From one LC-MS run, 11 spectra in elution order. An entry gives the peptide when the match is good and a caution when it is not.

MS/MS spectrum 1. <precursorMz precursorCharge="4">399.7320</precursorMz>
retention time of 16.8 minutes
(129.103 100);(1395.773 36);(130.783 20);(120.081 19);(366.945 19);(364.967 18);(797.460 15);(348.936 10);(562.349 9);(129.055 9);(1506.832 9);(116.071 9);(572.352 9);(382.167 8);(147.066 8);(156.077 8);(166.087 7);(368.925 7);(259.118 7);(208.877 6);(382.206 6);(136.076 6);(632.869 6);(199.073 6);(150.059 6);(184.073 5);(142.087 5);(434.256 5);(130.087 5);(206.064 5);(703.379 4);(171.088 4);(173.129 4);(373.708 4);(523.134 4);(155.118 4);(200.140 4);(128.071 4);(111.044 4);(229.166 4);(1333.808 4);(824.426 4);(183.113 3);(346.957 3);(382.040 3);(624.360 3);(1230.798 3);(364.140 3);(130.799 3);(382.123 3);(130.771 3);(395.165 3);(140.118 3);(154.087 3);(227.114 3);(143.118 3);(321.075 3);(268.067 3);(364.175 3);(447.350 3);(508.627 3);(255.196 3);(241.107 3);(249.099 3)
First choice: unassigned
Observed mass: 1594.899 Da

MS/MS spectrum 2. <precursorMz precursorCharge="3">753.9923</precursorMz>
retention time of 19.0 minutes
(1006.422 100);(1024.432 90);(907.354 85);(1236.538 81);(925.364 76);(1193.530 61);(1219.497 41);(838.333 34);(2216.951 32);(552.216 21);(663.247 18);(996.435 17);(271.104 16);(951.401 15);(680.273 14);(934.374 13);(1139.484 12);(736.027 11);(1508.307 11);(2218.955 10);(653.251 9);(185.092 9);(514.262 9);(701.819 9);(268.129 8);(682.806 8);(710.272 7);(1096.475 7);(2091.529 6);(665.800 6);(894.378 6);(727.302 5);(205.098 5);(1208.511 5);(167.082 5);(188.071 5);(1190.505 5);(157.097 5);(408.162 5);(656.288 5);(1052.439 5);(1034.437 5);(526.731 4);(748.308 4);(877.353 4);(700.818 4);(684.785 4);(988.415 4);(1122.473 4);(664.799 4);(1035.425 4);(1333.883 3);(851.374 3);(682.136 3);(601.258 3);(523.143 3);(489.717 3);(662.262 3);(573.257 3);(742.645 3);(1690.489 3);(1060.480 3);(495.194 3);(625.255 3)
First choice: none found
Observed mass: 2258.955 Da

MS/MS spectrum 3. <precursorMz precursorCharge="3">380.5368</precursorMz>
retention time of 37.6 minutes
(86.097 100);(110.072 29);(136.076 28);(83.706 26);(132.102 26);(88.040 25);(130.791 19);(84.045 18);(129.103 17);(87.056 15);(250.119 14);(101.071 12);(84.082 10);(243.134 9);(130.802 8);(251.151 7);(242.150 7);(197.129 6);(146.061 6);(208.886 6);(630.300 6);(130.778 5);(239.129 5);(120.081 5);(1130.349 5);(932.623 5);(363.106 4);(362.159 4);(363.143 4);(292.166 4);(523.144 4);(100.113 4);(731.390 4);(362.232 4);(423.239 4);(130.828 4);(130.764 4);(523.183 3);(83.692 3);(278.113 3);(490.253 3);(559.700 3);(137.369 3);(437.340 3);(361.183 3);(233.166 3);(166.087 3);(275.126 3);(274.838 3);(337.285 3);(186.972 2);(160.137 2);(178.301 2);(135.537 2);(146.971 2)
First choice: no reliable match
Observed mass: 1138.589 Da

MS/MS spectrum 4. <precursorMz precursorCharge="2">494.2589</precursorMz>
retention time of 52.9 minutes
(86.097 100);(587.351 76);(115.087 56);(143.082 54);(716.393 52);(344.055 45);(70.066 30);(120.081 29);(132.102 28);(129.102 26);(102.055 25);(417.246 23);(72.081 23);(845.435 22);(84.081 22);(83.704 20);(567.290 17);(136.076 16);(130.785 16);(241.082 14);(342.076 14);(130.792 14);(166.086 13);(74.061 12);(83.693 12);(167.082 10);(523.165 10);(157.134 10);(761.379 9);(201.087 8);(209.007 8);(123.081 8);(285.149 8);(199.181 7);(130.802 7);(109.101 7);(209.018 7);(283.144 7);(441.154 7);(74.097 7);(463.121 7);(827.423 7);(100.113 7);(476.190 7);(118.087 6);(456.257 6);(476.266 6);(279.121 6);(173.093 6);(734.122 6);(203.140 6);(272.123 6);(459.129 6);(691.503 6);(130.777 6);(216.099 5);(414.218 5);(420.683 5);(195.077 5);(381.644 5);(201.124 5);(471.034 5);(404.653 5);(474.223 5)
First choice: AAEEGLREL - highly likely
Intensity explained: 47% | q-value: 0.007 | Organism: Homo sapiens | Observed mass: 986.503 Da
Ions assigned: 86.097 = imm(L/I); 102.055 = imm(E); 115.087 = a2; 132.102 = y1; 143.082 = b2; 173.093 = internal AE-CO; 201.087 = internal AE; 272.123 = b3; 414.218 = y7-H2O 2+; 417.246 = y3; 456.257 = internal EGLR; 587.351 = y5; 716.393 = y6; 827.423 = y7-H2O; 845.435 = y7

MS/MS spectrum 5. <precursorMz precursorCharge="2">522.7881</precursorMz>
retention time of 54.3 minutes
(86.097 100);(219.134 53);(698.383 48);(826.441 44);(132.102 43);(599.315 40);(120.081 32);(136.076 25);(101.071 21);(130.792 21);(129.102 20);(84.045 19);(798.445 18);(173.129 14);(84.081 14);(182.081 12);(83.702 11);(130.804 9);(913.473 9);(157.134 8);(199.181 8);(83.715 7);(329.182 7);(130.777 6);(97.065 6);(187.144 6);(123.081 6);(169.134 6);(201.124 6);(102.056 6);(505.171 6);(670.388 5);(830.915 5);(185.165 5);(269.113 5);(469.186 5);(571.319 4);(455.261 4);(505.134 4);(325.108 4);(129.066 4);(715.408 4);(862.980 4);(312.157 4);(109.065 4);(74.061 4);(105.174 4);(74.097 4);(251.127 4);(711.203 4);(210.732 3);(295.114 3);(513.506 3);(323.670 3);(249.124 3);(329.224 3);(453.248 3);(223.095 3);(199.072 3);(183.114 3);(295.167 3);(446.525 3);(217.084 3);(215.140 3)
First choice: ALREEVQSL - more likely than not
Observed mass: 1043.562 Da
Ions assigned: 84.045 = imm(E-H2O); 86.097 = imm(L/I); 101.071 = imm(Q); 102.056 = imm(E); 132.102 = y1; 157.134 = a2; 201.124 = y2-H2O; 219.134 = y2; 329.182 = y3-H2O; 453.248 = b4-NH3; 571.319 = a5; 599.315 = b5; 670.388 = a6; 698.383 = b6; 798.445 = a7; 826.441 = b7; 913.473 = b8

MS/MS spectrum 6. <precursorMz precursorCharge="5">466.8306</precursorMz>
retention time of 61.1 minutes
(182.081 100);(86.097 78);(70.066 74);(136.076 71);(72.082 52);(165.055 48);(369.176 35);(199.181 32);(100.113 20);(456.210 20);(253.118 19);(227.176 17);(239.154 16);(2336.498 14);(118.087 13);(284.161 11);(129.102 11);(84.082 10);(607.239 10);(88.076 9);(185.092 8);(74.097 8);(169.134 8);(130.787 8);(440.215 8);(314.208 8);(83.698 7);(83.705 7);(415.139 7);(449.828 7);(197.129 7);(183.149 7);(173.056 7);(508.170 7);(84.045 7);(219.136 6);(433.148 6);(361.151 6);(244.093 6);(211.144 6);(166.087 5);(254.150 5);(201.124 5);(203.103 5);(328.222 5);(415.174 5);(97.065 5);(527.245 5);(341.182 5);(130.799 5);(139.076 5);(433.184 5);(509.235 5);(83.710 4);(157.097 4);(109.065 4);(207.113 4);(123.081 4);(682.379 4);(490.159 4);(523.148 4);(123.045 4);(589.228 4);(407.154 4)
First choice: no confident match
Observed mass: 2329.117 Da

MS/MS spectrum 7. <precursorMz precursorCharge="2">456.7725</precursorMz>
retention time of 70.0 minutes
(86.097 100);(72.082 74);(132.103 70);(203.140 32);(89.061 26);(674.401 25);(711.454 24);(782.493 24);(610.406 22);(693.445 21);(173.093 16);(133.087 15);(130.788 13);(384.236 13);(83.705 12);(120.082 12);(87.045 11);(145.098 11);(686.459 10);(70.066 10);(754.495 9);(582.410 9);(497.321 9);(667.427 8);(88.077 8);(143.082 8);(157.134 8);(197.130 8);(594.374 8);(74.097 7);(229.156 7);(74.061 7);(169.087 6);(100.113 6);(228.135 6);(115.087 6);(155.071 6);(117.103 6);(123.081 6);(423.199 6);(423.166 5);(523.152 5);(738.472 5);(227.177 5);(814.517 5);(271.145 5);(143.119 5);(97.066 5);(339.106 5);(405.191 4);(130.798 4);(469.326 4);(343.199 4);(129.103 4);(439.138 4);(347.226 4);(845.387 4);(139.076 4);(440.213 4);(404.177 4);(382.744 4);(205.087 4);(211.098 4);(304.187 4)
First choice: unassigned
Observed mass: 911.530 Da

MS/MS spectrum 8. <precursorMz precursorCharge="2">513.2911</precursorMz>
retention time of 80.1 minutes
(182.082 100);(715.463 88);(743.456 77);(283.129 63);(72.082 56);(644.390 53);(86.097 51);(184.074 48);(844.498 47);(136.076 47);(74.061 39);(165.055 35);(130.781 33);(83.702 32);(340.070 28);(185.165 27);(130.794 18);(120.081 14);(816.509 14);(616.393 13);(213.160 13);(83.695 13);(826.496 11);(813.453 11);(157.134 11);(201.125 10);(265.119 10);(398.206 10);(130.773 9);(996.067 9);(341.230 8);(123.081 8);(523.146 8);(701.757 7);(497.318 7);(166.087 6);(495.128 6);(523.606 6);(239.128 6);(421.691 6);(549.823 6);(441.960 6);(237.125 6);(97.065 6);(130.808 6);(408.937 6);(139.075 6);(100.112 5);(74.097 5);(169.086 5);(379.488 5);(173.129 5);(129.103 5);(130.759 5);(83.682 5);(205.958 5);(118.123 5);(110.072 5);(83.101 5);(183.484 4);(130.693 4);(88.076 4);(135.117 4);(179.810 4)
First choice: AIRVGFVTY - highly likely
Intensity explained: 61% | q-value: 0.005 | Organism: Homo sapiens | Observed mass: 1024.568 Da
Ions assigned: 72.082 = imm(V); 74.061 = imm(T); 86.097 = imm(L/I); 120.081 = imm(F); 136.076 = imm(Y); 157.134 = a2; 173.129 = internal VT-CO; 182.082 = y1; 201.125 = internal VT; 265.119 = y2-H2O; 283.129 = y2; 341.230 = b3; 497.318 = b5; 616.393 = a6; 644.390 = b6; 715.463 = a7; 743.456 = b7; 816.509 = a8; 826.496 = b8-H2O; 844.498 = b8

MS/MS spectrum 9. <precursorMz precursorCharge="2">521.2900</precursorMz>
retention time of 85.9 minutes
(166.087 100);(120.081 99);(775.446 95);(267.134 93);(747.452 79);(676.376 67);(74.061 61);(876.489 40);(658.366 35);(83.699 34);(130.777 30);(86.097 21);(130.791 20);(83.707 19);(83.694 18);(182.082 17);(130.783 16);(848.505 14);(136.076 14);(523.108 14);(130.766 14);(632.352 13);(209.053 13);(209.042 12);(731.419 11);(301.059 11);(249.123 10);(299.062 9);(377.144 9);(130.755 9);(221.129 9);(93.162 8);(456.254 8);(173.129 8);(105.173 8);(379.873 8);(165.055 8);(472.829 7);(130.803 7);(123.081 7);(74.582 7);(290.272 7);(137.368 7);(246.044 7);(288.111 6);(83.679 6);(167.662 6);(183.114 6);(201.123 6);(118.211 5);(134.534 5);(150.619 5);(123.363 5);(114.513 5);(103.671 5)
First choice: SIIHPQVTF - more likely than not; else RLFGTTVTF - less likely
The evidence is split between these peptides.
Observed mass: 1040.565 Da
Ions assigned under the best match: 74.061 = imm(T); 86.097 = imm(L/I); 120.081 = imm(F); 166.087 = y1; 173.129 = a2; 183.114 = b2-H2O; 201.123 = b2; 249.123 = y2-H2O; 267.134 = y2; 658.366 = b6-H2O; 676.376 = b6; 747.452 = a7; 775.446 = b7; 876.489 = b8

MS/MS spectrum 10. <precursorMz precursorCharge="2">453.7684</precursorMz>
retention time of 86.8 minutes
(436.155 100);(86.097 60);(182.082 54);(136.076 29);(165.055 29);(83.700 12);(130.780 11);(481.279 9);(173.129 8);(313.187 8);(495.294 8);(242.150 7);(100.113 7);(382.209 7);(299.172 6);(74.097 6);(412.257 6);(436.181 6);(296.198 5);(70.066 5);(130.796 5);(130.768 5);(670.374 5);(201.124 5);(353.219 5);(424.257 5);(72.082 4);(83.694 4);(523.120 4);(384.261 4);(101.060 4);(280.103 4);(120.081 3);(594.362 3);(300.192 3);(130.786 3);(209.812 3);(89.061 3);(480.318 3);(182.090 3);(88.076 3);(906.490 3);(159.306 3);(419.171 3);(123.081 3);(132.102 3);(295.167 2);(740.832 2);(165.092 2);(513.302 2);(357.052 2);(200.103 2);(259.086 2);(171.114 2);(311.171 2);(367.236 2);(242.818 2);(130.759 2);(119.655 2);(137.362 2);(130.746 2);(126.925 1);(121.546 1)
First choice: IQAVLSLY - more likely than not
Observed mass: 905.522 Da
Ions assigned: 72.082 = imm(V); 86.097 = imm(L/I); 136.076 = imm(Y); 182.082 = y1; 242.150 = b2; 295.167 = y2; 299.172 = internal QAV; 300.192 = internal VLS; 313.187 = b3; 384.261 = a4; 412.257 = b4

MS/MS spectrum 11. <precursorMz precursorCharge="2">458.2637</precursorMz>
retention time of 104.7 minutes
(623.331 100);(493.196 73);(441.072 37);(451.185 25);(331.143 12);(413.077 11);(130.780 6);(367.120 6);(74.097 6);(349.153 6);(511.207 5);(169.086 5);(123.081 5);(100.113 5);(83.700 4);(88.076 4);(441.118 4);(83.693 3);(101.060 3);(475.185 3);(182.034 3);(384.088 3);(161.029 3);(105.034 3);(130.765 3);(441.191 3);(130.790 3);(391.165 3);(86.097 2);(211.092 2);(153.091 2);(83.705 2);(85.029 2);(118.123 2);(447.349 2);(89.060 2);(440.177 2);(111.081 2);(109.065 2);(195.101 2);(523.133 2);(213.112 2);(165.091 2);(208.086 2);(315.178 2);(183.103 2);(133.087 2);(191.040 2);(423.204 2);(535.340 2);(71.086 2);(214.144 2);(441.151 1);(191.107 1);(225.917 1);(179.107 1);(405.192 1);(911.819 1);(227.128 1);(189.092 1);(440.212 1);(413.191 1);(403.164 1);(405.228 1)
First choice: no confident match
Observed mass: 914.513 Da

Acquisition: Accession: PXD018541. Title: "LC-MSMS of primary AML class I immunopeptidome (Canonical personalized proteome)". Sample origin: Homo sapiens. The sample: material: leukemic blasts; clinical group: acute myeloid leukemia; extract: MHC class I peptides. Was there a digestion step? No, the peptides were measured without protease treatment. For these measurements the instrument was Q Exactive HF.